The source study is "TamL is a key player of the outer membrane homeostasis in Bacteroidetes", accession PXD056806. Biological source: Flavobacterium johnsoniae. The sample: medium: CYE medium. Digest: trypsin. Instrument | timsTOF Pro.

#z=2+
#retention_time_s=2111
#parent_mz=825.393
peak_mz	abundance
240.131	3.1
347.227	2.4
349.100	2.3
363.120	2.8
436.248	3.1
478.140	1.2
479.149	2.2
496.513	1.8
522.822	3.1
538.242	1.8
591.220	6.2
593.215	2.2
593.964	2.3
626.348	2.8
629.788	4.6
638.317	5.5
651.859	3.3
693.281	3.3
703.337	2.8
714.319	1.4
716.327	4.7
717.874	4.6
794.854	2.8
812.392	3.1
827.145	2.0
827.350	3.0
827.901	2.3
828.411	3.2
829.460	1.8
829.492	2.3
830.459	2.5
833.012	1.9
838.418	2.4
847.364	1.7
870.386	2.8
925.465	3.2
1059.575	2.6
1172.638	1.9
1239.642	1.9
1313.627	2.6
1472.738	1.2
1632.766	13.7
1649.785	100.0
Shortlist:
1) C(+57.02)GMELTEPVKETAGK | high, 90%
Mods: carbamidomethylation on C1; Chemical formula: C68H116N18O25S2; Matched intensity: 52%; Bond coverage: 4 of 14; Organism: Flavobacterium johnsoniae; Precursor neutral mass: 1648.771 Da; Order taken from the database: C1-M3, T6-E7, P8-K15
Peak identities: 1649.785 parent, 591.220 b5, 1059.575 y10, 349.100 b3, 829.492 y8, 1172.638 y11, 478.140 b4, 1472.738 y14-NH3